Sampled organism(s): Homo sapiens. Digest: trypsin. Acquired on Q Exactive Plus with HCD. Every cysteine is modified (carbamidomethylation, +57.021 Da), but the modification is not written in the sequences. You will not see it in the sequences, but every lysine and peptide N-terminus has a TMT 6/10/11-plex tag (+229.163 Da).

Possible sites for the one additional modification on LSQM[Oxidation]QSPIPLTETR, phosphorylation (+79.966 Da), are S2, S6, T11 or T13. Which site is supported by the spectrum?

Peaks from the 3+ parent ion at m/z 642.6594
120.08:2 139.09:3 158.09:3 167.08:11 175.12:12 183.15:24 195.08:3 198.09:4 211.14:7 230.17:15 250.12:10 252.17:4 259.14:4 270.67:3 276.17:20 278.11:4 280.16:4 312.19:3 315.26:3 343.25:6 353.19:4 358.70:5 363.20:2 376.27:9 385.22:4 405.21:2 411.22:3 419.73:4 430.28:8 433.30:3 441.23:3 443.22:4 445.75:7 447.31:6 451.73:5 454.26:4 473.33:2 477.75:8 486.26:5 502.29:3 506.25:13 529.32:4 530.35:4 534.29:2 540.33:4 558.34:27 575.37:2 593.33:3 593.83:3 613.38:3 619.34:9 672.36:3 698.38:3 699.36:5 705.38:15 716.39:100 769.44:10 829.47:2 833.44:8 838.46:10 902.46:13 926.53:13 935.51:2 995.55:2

Modified at S6: LSQM[Oxidation]QS[Phospho]PIPLTETR. S6 accounts for b3 at 558.34, b4 at 705.38 and b5 at 833.44, which S2 cannot do. Take y4 at 506.25, y6 at 716.39 and y8 at 926.53: this evidence fits S6 and not T11. With the modification on S6 there is a fit to y2 at 276.17, y4 at 506.25 and y6 at 716.39; with it on T13 there is not.

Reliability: 99%
Marked peaks:
- 158.09: y1-NH3
- 175.12: y1
- 183.15: PI-CO internal
- 211.14: PI internal
- 230.17: intact tag
- 259.14: y2-NH3
- 276.17: y2
- 312.19: PLT internal
- 315.26: a1
- 343.25: b1
- 358.70: y6++
- 405.21: y3
- 430.28: b2
- 441.23: PLTE internal
- 506.25: y4
- 530.35: a3
- 540.33: b3-H2O
- 558.34: b3
- 619.34: y5
- 698.38: y6-H2O
- 699.36: y6-NH3
- 705.38: b4
- 716.39: y6
- 769.44: b5-CH4SO
- 829.47: y7
- 833.44: b5
- 902.46: b6-H3PO4
- 926.53: y8
- 995.55: y9-H3PO4